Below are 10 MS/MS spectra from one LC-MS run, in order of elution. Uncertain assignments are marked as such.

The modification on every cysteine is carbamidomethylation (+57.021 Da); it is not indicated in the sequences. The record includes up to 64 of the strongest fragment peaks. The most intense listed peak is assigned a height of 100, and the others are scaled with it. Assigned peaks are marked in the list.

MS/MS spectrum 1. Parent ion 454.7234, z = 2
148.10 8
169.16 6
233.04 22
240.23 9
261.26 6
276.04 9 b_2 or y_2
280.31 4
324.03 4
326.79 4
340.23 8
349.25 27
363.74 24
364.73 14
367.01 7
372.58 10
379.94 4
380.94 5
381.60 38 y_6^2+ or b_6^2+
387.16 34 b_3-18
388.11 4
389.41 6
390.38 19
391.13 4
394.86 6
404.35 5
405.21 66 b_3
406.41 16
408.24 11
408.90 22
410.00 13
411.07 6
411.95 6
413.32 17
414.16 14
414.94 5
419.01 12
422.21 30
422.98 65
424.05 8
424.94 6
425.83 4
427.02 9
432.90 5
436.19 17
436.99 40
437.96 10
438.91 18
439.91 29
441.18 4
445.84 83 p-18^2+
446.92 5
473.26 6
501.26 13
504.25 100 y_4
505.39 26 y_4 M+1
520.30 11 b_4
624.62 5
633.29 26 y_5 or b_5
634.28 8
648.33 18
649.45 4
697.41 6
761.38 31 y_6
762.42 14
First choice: M(+15.99)KEDLEK
Certainty: fairly high
Alternatives: nothing close
Mods: oxidation on M1
Theoretical neutral mass: 907.4321 Da
Precursor error: +0.2 ppm

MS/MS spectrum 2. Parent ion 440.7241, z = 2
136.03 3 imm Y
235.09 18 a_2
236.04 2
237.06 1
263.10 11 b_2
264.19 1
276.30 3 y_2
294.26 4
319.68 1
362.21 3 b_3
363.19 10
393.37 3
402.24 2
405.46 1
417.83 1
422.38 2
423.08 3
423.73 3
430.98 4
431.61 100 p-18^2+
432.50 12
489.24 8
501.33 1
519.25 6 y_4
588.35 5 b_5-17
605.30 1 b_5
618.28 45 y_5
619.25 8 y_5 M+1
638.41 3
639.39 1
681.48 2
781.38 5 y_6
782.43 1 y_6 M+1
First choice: VYVNEEK
Certainty: fairly high
Alternatives: nothing close
Mods: none
Theoretical neutral mass: 879.4338 Da
Precursor error: -0.2 ppm

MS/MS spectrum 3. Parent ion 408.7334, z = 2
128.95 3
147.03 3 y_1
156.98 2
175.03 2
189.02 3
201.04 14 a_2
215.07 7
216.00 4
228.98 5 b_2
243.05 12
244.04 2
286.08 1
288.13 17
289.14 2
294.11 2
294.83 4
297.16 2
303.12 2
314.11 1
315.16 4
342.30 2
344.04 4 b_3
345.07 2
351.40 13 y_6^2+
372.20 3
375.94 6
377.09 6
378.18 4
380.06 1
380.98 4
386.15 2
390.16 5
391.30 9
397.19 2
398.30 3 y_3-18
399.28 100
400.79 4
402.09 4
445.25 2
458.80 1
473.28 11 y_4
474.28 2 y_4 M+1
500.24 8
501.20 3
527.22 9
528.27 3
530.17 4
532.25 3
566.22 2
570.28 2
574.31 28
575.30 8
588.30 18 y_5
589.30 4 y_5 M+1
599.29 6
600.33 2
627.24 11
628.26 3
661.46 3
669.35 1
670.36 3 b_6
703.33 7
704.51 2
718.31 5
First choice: DLDGIRK
Certainty: fairly high
Alternatives: nothing close
Mods: none
Theoretical neutral mass: 815.4501 Da
Precursor error: +2.6 ppm

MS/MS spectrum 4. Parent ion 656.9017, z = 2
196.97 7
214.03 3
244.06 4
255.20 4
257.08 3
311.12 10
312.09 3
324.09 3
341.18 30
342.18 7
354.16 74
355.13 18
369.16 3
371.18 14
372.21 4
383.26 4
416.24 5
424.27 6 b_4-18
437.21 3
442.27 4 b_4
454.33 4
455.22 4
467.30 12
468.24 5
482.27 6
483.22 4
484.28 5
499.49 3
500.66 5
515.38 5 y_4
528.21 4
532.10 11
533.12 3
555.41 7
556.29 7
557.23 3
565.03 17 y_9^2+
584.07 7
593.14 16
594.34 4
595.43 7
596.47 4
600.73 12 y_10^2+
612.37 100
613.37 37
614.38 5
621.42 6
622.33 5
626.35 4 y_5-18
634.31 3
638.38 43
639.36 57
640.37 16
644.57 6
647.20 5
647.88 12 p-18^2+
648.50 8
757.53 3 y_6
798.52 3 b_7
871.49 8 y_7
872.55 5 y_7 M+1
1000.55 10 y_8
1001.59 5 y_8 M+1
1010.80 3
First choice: IAKENLEIVRK
Certainty: fairly high
Alternatives: nothing close
Mods: none
Theoretical neutral mass: 1311.7874 Da
Precursor error: +1.1 ppm

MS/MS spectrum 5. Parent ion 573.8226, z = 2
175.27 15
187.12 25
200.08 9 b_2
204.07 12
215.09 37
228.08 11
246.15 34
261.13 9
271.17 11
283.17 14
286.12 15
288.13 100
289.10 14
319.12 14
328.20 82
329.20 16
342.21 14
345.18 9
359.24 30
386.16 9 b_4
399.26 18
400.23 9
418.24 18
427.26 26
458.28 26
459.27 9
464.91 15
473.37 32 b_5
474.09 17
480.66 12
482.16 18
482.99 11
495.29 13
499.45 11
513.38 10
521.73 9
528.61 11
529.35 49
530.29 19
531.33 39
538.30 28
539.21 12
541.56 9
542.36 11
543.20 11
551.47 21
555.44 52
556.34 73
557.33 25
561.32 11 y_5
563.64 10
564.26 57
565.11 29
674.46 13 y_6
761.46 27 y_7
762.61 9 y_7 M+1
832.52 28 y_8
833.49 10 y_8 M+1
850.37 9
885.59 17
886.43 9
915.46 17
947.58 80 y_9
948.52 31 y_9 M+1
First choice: AKDASIEATLK
Certainty: fairly high
Alternatives: nothing close
Mods: none
Theoretical neutral mass: 1145.6292 Da
Precursor error: +1.3 ppm

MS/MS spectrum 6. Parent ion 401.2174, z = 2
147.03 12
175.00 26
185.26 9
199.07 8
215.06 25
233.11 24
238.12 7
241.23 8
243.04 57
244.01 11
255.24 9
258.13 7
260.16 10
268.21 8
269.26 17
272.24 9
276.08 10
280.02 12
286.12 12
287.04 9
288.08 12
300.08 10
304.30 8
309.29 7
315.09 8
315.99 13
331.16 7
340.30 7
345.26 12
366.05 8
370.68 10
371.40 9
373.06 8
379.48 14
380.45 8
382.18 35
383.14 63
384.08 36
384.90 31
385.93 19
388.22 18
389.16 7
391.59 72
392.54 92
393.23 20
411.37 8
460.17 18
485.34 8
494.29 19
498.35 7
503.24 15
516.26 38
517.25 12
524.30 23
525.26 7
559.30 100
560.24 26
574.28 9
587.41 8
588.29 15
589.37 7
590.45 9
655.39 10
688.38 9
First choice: unassigned

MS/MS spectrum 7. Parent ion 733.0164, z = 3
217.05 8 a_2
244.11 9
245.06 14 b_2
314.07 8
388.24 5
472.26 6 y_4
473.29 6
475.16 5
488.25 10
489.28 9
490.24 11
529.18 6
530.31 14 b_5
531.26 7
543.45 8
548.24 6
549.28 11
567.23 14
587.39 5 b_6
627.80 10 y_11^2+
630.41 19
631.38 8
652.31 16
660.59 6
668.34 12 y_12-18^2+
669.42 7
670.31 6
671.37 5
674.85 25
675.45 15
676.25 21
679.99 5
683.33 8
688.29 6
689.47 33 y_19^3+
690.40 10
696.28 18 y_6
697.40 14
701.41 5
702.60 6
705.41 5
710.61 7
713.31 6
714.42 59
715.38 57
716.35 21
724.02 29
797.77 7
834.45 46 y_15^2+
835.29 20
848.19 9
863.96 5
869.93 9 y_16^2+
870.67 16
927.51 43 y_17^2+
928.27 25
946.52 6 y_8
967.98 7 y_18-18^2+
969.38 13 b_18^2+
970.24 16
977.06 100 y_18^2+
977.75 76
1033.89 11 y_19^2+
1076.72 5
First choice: MIVDAGQEVGNHSYSHPDLK
Certainty: high
Alternatives: nothing close
Mods: none
Theoretical neutral mass: 2196.0270 Da
Precursor error: +0.2 ppm

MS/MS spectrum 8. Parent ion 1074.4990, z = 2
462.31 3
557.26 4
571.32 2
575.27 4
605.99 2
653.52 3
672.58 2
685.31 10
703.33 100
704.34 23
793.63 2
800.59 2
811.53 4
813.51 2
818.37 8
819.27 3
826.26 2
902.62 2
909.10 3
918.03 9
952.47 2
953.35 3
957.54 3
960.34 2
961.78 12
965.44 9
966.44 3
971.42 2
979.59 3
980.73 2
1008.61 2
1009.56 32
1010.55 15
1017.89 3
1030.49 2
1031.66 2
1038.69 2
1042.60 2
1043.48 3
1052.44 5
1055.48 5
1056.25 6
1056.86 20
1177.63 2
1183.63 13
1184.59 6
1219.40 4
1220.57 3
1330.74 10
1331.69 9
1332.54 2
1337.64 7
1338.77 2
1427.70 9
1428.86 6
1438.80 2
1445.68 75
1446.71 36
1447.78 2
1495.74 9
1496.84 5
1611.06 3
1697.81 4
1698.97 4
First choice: unidentified

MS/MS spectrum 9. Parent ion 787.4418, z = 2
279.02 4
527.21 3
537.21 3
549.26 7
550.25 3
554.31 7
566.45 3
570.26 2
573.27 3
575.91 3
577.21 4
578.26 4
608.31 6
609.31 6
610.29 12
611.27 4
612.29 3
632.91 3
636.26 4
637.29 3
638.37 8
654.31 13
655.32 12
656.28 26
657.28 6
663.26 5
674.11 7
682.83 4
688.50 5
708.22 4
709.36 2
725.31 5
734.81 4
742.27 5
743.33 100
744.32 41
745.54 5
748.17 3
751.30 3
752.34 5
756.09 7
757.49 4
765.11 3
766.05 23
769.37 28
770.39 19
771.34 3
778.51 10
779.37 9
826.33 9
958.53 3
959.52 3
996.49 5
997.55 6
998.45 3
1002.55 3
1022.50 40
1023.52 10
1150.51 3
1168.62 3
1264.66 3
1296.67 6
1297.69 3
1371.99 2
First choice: unassigned

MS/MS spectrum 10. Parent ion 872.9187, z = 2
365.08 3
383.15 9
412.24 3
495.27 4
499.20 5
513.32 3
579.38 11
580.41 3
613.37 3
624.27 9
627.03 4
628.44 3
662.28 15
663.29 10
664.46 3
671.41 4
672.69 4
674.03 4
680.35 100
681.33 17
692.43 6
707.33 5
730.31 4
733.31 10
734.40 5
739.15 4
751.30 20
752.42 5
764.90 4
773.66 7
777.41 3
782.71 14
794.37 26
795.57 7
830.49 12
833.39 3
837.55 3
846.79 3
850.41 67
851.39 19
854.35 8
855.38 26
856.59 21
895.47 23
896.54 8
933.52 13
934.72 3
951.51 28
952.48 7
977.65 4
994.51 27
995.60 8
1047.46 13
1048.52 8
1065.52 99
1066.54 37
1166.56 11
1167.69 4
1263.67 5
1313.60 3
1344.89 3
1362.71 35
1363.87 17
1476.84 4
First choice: none found

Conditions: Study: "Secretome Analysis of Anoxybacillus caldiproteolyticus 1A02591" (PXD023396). The sample is from Thermaerobacillus caldiproteolyticus. Experimental condition: strain: 1A02591; material: culture supernatant (secretome); medium: casein medium (0.3% casein, 0.2% yeast extract, artificial seawater, pH 7.5); time: 12 h growth at 55°C; extract: TCA/acetone precipitated proteins, trypsin digest; genome: JAEILW000000000. Cleavage enzyme: trypsin. Precursors were fragmented using CID; instrument: LTQ Orbitrap Elite. Fragment tolerance: 0.5 m/z.